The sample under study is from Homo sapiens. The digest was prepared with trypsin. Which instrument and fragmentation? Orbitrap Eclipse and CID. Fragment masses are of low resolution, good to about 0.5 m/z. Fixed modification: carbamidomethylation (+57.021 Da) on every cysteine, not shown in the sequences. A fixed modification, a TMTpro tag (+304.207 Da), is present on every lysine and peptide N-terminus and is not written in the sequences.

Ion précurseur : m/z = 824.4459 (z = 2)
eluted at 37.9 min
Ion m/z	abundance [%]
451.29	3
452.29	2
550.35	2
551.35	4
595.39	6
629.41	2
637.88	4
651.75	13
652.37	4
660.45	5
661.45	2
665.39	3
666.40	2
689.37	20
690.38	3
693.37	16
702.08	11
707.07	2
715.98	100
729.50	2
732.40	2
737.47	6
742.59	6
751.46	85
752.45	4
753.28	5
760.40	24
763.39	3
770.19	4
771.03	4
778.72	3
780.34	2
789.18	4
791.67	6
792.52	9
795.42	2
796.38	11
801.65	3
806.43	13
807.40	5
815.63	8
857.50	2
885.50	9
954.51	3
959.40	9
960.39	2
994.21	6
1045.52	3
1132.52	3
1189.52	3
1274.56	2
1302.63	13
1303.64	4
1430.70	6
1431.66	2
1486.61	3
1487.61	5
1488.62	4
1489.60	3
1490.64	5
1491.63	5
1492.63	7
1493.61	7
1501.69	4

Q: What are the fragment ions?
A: [(763.39, "y7"), (959.40, "y9"), (689.37, "b3"), (885.50, "b5"), (1045.52, "b6"), (1132.52, "b7"), (1189.52, "b8"), (1302.63, "b9"), (651.75, "b9^2"), (1430.70, "b10"), (715.98, "b10^2"), (1501.69, "b11"), (751.46, "b11^2"), (857.50, "a5"), (690.38, "b3 13C"), (960.39, "y9 13C"), (1303.64, "b9 13C"), (1431.66, "b10 13C")]

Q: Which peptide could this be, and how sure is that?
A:
1) RVEPVCSGLQAQ, almost certain

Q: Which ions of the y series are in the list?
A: y7 and y9.